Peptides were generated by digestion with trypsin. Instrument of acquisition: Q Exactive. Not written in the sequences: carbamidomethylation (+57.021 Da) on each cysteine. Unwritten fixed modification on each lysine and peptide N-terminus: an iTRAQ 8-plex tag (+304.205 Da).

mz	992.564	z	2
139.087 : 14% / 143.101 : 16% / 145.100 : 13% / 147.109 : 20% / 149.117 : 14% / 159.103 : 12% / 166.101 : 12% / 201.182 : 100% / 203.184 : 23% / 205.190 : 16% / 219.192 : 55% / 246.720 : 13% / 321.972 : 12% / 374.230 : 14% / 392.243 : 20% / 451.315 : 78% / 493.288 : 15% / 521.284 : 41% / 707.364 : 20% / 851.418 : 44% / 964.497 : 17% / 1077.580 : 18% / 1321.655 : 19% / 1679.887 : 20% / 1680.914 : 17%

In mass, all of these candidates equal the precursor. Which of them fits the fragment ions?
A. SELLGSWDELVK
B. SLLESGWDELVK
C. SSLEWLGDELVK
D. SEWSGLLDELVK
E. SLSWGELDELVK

D fits best. In terms of matched b and y ions, the counts are 5 for A, 4 for B, 4 for C, 8 for D and 5 for E.

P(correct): 0.99
Labelled peaks: 392.243 -> b1 | 451.315 -> y1 | 493.288 -> a2 | 521.284 -> b2 | 707.364 -> b3 | 851.418 -> b5 | 964.497 -> b6 | 1077.580 -> b7 | 1321.655 -> b9